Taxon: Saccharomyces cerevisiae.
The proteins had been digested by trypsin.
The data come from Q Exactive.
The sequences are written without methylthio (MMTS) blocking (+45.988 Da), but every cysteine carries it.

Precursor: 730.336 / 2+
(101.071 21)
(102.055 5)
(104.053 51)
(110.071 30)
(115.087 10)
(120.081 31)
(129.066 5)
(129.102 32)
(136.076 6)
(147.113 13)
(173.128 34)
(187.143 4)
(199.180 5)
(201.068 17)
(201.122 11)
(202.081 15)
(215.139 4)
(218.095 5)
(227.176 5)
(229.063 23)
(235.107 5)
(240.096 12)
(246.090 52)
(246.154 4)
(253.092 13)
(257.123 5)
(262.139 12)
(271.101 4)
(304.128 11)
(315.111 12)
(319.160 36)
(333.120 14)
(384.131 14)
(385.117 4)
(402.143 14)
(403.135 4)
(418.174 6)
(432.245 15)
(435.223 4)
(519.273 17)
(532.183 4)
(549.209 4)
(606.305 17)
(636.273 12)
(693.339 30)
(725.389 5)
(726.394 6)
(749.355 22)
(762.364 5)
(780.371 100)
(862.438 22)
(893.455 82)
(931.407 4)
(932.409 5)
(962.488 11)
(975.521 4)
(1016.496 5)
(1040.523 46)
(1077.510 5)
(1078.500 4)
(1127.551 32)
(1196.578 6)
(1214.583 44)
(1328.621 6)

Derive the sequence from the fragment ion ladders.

Neutral precursor mass: 1458.657 Da, from m/z 730.336 at charge 2+.

y ladder (C-terminus first), start = water + proton (19.018):
y1 147.113: +128.095 = K
y2 262.139: +115.026 = D
y3 319.160: +57.021 = G
y4 432.245: +113.085 = L/I
y5 519.273: +87.028 = S
y6 606.305: +87.032 = S
y7 693.339: +87.034 = S
y8 780.371: +87.032 = S
y9 893.455: +113.084 = L/I
y10 1040.523: +147.068 = F
y11 1127.551: +87.028 = S
y12 1214.583: +87.032 = S
y13 1328.621: +114.038 = N
Subtract the last y ion from the whole peptide (MH+): 131.04 = M

b ladder, starting at 1.007 for a proton, read from the N-terminus:
b2 246.090: +245.083 = possibly M + N (order not shown)
b3 333.120: +87.030 = S

The spectrum is assigned to MNSSFLSSSSIGDK, calculated mass 1458.666 Da. The ladders do not distinguish L from I.

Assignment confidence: 90%
Fragment assignments:
ion	m/z
y1	147.113
y2	262.139
y3	319.160
y4	432.245
y5	519.273
y6	606.305
y7	693.339
y8	780.371
y9	893.455
y10	1040.523
y11	1127.551
y12	1214.583
y13	1328.621
b2	246.090
b3	333.120
y1-18	129.102
y8-18	762.364
y12-18	1196.578
b2-17	229.063
b3-18	315.111
b4-18	402.143
b5-18	549.209
a2	218.095
internal LS-28	173.128
internal LS	201.122
internal NS	202.081
internal SF	235.107
internal SSFL	435.223
M immonium	104.053
F immonium	120.081